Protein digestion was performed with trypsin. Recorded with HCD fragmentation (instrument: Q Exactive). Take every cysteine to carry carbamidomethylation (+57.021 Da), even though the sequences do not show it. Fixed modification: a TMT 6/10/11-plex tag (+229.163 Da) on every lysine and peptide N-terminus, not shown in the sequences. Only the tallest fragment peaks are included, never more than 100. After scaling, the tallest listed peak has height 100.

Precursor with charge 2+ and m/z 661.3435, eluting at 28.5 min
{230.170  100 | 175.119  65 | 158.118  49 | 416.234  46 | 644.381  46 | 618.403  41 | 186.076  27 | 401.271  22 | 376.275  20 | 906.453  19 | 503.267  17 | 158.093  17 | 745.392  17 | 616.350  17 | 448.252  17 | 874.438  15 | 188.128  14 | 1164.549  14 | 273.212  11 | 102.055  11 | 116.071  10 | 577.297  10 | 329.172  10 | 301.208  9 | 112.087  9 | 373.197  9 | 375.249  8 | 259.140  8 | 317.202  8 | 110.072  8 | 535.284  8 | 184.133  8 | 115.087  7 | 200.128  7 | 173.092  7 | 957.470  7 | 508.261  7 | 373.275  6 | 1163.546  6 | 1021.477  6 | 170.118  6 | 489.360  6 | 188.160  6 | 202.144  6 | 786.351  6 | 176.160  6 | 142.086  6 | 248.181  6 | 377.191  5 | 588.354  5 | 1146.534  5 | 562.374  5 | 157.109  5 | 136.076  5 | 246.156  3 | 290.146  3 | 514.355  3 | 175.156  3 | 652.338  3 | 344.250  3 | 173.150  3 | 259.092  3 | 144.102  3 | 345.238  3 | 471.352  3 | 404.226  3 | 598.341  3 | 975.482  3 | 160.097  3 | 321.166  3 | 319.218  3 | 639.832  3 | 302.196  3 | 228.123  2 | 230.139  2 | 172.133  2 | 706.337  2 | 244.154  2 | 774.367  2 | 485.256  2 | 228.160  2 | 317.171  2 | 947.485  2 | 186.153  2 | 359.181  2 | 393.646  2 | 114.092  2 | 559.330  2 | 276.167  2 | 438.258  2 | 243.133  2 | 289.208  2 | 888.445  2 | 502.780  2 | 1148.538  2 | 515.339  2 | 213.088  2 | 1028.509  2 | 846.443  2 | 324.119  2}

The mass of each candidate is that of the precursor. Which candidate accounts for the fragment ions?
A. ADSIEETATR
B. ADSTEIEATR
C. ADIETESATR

ADSIEETATR, option A. b and y ions matched: 14 for A, 9 for B and 8 for C.

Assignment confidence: secure, 99%
Fragment assignments: y1 175.12 | y2 276.17 | y4 448.25 | y5 577.30 | y6 706.34 | y8 906.45 | y9 1021.48 | b1 301.21 | b2 416.23 | b3 503.27 | b4 616.35 | b5 745.39 | b6 874.44 | b7 975.48 | y1-H2O 157.11 | y1-NH3 158.09 | y2-NH3 259.14 | y8-H2O 888.45 | b3-H2O 485.26 | b4-H2O 598.34 | b7-H2O 957.47 | b8-H2O 1028.51 | a1 273.21 | a4 588.35 | a6 846.44 | a7 947.49 | parent-H2O^2 652.34 | imm(E) 102.06 | imm(R-NH3) 112.09 | intact tag 230.17